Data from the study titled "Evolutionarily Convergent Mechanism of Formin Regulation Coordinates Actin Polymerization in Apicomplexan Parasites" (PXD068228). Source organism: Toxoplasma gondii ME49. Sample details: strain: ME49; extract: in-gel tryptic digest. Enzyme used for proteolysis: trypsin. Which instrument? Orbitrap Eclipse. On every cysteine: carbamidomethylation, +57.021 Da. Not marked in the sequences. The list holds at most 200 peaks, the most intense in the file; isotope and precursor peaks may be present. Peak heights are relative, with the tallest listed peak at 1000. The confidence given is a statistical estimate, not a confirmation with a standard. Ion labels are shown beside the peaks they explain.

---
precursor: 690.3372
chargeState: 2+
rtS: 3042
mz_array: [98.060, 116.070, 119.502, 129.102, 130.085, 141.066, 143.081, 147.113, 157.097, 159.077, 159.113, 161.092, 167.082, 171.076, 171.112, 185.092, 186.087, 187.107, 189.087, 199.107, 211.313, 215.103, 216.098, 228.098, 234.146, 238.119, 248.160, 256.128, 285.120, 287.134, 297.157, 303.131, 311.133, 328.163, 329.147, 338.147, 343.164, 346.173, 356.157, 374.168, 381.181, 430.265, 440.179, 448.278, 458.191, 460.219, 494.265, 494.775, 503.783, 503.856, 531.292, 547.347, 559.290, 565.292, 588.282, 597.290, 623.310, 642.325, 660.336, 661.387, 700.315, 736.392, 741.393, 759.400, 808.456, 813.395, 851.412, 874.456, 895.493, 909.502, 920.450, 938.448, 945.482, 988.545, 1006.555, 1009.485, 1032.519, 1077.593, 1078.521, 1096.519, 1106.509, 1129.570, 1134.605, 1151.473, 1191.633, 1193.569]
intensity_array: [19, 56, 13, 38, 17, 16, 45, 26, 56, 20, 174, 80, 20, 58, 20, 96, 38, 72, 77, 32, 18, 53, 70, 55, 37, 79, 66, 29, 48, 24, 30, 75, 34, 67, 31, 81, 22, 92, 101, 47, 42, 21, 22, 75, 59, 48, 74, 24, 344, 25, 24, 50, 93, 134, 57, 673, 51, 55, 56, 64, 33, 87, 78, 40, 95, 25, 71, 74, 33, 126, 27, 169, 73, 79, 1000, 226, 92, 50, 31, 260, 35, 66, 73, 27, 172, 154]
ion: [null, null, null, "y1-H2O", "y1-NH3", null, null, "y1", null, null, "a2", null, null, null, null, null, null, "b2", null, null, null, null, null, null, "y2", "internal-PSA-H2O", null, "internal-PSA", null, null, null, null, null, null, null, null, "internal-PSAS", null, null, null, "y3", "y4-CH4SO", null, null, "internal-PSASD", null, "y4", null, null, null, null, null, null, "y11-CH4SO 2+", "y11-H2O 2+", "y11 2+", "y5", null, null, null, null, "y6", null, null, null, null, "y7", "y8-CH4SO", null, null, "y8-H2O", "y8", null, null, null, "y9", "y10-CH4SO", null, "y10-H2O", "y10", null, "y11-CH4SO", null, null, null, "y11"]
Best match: SVPSASDLELM[Oxidation]SK
Match confidence: 99%
Modified residues: oxidation on M11; Elemental formula: C57H98N14O23S; Error: -3.7 ppm; From protein: Uncharacterized protein (TGME49_263320, A0A125YZ15); Protein positions: 324-336; Organism: Toxoplasma gondii; Residues the ladder does not order: S1-V2